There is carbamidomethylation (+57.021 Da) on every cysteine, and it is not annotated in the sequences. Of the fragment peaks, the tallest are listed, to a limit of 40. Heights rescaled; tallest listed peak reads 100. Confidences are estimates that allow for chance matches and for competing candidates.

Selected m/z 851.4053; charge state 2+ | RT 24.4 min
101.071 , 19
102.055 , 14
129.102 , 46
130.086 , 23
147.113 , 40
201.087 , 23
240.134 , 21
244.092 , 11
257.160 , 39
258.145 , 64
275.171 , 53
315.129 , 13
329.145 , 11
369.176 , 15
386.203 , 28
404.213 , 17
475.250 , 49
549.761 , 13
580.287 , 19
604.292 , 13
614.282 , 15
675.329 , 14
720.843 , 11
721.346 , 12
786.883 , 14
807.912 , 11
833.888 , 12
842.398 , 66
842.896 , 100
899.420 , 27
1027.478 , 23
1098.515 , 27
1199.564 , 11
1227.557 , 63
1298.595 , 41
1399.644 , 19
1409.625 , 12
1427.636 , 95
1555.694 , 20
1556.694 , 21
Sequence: ENALDRAEQAEAEQK, probability 99%
PTMs: none; Molecular formula: C68H112N22O29; Precursor error: -0.3 ppm; Share of listed intensity explained: 94%; Bonds covered: 11 of 14; From protein: Tropomyosin alpha-3 chain (TPM3, P06753); Residues: 17-31; Order not shown by the fragments: L4-D5, R6-E8
Identified fragments:
| m/z | ion |
|---|---|
| 842.90 | precursor-NH3^2 |
| 1427.64 | b13 |
| 842.40 | precursor-H2O^2 |
| 258.15 | y2-NH3 |
| 1227.56 | b11 |
| 275.17 | y2 |
| 475.25 | y4 |
| 129.10 | y1-H2O |
| 1298.60 | b12 |
| 147.11 | y1 |
| 257.16 | y2-H2O |
| 386.20 | y3-H2O |
| 1098.52 | b10 |
| 899.42 | b8 |
| 1027.48 | b9 |
| 130.09 | y1-NH3 |
| 201.09 | internal AE |
| 1556.69 | b14 iso1 |
| 1555.69 | b14 |
| 580.29 | y10^2 |
| 1399.64 | a13 |
| 101.07 | immonium Q |
| 404.21 | y3 |
| 614.28 | b11^2 |
| 102.06 | a1 |
| 675.33 | y6 |
| 786.88 | y14^2 |
| 604.29 | y5 |
| 315.13 | b3 |
| 549.76 | b10^2 |
| 721.35 | y13-NH3^2 |
| 1409.63 | b13-H2O |
| 1199.56 | a11 |
| 244.09 | b2 |
| 329.15 | internal AEQ |

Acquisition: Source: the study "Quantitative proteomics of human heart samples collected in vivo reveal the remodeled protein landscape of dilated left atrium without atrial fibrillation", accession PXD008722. The biological source of the sample is Homo sapiens. Conditions of this sample: material: right atrium biopsy; clinical group: mitral valve regurgitation; fraction: 4. Digestion: trypsin. Instrument used: Q Exactive. Fragmentation used: HCD.